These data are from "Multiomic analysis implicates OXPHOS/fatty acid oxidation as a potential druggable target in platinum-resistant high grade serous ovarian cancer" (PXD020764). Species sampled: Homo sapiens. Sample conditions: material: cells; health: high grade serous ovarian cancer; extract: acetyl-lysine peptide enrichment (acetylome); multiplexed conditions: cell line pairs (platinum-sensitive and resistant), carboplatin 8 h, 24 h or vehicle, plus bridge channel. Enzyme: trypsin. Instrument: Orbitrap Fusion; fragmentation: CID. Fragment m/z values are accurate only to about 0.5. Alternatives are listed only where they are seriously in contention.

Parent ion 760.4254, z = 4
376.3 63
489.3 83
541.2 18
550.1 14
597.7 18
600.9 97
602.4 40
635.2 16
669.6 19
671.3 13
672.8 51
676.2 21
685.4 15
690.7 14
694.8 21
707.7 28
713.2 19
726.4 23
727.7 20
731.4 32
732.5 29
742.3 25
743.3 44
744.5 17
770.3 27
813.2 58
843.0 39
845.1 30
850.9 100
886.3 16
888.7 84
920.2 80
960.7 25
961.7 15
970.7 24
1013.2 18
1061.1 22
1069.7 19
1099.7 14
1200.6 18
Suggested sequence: [TMT6plex]-C[Carbamidomethyl]IPALDSLTPANEDQK[Acetyl]IGIEIIK[TMT6plex]
ID confidence: 0.90
Precursor error: -1.7 ppm
Intensity explained: 40%
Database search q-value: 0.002
Source protein: 60 kDa heat shock protein, mitochondrial (HSPD1, P10809)
Matched peaks: y1 = 376.3; y2 = 489.3; b9²⁺ = 600.9; y3 = 602.4; b4 = 671.3; y4 = 731.4; b12²⁺ = 742.3; y14²⁺ = 920.2; y15²⁺ = 970.7; b16²⁺ = 1013.2; b17²⁺ = 1069.7; b8 = 1099.7; b9 = 1200.6